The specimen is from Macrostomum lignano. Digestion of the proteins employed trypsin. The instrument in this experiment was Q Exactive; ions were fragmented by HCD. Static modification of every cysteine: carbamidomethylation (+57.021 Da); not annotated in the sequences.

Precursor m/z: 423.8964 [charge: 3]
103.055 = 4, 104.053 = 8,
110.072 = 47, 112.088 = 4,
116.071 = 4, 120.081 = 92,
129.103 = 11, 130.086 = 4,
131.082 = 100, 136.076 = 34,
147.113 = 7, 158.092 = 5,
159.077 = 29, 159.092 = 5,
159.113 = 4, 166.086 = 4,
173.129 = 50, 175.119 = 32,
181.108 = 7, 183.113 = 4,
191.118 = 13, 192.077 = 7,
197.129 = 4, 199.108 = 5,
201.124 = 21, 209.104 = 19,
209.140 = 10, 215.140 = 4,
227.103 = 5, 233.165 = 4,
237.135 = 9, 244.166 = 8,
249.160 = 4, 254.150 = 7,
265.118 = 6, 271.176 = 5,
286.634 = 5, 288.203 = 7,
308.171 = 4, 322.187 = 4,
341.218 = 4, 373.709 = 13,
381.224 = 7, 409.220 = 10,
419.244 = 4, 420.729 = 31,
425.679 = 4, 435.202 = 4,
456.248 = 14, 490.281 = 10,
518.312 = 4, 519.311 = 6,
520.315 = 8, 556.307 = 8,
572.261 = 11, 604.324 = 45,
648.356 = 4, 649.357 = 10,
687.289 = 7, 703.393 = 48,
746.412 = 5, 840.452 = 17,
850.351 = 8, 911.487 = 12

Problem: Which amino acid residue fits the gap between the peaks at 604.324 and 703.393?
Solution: A gap of 99.069 fits valine (V), residue mass 99.068.

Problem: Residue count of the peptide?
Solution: 12 residues long.

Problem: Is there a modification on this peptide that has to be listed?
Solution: No modifications to list.

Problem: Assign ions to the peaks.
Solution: y1 +R at 175.119 | y2 +L at 288.203 | y3 +M at 419.244 | y4 +A at 490.281 | y5 +N at 604.324 | y6 +V at 703.393 | y7 +H at 840.452 | y7++ at 420.729 | y8 +A at 911.487 | y8++ at 456.248 | y10++ +SL at 556.307 | b2 +SA at 159.077 | y1-NH3 at 158.092 | y2-NH3 at 271.176 | a2 at 131.082 | int(SL-CO) at 173.129 | int(AH-CO) at 181.108 | int(SL-H2O) at 183.113 | int(SL) at 201.124 | int(AH) at 209.104 | int(HV-CO) at 209.140 | int(HV) at 237.135 | int(AHV) at 308.171 | int(LAH) at 322.187 | int(SLAH) at 409.220 | M immonium at 104.053 | H immonium at 110.072 | R-NH3 immonium at 112.088

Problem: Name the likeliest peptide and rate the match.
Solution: {"SASLAHVNAMLR": 0.99}

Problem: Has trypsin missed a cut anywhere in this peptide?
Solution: The peptide contains none.

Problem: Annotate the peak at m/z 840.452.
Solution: mz=840.452; ion=y7; description=the last 7 residues (HVNAMLR), charge 1+